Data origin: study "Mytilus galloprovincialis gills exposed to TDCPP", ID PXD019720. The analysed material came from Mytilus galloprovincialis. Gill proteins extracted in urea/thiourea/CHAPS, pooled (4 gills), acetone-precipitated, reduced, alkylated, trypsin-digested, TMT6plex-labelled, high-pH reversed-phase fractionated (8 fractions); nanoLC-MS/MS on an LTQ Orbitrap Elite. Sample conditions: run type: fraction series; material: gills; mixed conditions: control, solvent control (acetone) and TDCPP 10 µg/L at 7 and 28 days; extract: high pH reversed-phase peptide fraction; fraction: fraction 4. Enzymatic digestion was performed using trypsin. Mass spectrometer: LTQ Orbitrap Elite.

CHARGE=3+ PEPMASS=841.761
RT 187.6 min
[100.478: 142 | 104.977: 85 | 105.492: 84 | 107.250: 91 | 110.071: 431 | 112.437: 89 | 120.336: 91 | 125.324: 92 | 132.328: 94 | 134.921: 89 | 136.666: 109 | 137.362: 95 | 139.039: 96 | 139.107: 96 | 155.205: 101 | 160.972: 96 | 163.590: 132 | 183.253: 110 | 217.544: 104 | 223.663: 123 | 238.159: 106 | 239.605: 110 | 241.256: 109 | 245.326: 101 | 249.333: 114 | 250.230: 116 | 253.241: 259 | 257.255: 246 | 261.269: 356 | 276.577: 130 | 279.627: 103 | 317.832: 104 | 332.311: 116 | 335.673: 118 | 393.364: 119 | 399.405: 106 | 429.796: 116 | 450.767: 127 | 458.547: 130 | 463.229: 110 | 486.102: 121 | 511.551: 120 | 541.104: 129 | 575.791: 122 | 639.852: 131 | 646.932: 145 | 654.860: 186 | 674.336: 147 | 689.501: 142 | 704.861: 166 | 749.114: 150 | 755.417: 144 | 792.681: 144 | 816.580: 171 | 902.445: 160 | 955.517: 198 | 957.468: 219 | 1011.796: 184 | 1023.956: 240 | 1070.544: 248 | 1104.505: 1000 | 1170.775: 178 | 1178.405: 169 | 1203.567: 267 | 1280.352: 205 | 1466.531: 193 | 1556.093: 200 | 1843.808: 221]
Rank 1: [TMT6plex]-WEEVESDVLHLSDDTYK[TMT6plex]
Match probability: 90%
Formula: C107[13C]8H173N23[15N]2O38
Calculated mass: 2522.2582 Da
Bonds covered: 7 of 16
Source protein: Protein disulfide isomerase family A, member 5 (MGAL_10B034982, A0A8B6H751)
Species: Mytilus galloprovincialis
Precursor neutral mass: 2522.261 Da
Ions assigned: 110.071: immonium H | 674.336: b3 | 755.417: y4 | 902.445: b5 | 957.468: y6 | 1070.544: y7 | 1104.505: b7 | 1203.567: b8